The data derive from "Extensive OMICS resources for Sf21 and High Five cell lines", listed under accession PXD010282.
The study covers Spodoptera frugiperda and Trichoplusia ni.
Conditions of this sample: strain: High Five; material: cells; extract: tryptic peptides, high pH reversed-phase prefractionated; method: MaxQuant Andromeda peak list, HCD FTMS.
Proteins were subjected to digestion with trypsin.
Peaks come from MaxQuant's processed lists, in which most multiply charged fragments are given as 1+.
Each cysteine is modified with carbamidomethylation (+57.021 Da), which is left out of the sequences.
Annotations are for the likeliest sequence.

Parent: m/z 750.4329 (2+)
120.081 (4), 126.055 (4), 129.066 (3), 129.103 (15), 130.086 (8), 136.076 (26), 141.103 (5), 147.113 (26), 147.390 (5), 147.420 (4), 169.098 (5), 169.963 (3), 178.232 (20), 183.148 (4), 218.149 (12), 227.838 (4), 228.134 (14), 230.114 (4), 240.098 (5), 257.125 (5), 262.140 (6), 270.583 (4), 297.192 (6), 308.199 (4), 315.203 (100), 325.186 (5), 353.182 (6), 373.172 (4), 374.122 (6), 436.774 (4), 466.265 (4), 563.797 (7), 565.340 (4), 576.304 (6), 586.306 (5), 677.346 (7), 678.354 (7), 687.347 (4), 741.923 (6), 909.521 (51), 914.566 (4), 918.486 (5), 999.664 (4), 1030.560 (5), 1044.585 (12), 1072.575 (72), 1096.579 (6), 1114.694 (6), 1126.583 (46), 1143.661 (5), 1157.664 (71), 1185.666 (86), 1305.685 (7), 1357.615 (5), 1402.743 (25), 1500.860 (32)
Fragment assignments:
147.113	y1
218.149	y2
315.203	y3
914.566	y8
373.172	b3
586.306	b5
909.521	b8
1072.575	b9
1185.666	b10
129.103	y1-H2O
130.086	y1-NH3
297.192	y3-H2O
1044.585	a9
1157.664	a10
741.923	precursor-NH3++
141.103	internal PA-CO
169.098	internal PA
136.076	imm. Y
Top hit: [+43.0058]-DITGRPIIYIPAK (0.80); another sequence or form (0.20)
Measured neutral mass: 1498.851 Da